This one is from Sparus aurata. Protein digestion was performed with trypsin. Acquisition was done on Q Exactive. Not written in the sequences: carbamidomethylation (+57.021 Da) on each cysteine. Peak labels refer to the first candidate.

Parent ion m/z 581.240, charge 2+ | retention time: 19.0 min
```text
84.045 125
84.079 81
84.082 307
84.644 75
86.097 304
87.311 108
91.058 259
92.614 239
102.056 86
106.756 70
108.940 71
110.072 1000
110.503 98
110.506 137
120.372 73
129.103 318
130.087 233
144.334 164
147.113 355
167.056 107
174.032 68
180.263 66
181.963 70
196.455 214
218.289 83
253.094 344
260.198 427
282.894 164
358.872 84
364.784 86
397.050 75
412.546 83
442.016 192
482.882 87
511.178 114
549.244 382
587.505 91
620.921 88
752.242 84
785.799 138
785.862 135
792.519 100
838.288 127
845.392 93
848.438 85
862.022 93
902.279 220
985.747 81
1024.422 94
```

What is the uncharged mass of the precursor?
1160.465 Da, from (m/z − 1.00728) × 2.

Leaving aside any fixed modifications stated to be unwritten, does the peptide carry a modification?
Yes, namely oxidation on M5.

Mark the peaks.
147.113 y1, 260.198 y2, 1024.422 y8, 253.094 b2, 511.178 b4, 902.279 b7, 129.103 y1-18, 130.087 y1-17, 845.392 y7-64, 838.288 b7-64, 549.244 parent-64^2, 84.045 E-18 immonium, 84.082 K-17 immonium, 86.097 L/I immonium, 102.056 E immonium, 110.072 H immonium

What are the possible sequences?
HDEEM[Oxidation]EDLK
ID confidence: very strong
Runners-up: none in contention

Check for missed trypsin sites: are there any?
None present.

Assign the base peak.
That's H immonium at m/z 110.072, in other words the immonium ion of histidine.